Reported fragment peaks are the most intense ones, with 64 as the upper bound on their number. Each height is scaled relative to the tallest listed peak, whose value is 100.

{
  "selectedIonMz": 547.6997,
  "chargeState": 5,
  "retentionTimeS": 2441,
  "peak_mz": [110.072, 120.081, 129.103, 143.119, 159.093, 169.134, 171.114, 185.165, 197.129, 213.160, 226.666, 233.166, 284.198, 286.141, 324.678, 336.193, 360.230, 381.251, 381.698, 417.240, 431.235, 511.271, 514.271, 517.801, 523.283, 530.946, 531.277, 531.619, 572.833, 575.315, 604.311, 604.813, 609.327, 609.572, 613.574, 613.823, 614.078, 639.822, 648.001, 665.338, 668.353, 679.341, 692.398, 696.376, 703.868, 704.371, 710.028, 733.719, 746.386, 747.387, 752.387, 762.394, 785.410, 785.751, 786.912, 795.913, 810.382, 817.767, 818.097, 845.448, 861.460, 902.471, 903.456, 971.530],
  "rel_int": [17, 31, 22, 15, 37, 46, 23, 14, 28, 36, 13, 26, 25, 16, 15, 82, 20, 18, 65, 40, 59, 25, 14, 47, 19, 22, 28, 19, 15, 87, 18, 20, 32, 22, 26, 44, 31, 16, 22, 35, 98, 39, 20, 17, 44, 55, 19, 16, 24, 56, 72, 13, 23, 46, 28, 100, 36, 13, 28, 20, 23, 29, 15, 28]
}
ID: LGLPVGSGIHNVPSAWDWLREFRK - very strong
Mods: none; Theoretical neutral mass: 2733.4503 Da; Mass error: +4.3 ppm; Explained intensity: 53%; Cleavages seen: 14 of 23; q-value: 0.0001; Protein: Tetrahydromethanopterin S-methyltransferase subunit H (mtrH, Q6LWY7); Residues: 219-242; Neutral mass: 2733.462 Da
Interpreted peaks:
795.913: y12++
668.353: y9++
575.315: y8++
752.387: y19+++
747.387: y11++
704.371: y17+++
517.801: y7++
169.134: internal-PV-CO
785.751: y20+++ isotope
703.868: y10++
159.093: imm W
120.081: imm F
902.471: y14++
197.129: internal-PV
531.277: y12+++ isotope
818.097: y21+++ isotope
786.912: y12-H2O++
284.198: b3+
785.410: y20+++
171.114: b2+
530.946: y12+++
129.103: y1-H2O+
845.448: y13++
381.251: b4+
110.072: imm H
143.119: a2+
572.833: b12++
817.767: y21+++
762.394: b21+++

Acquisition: Species in the dataset: Nitratidesulfovibrio vulgaris str. Hildenborough and Methanococcus maripaludis S2. Recorded for this sample: treatment: monoculture; material: whole cells; medium: CCMA medium, anaerobic, 37 °C; time: stationary phase. The sample was digested using trypsin. Setup: Orbitrap Exploris 480, HCD.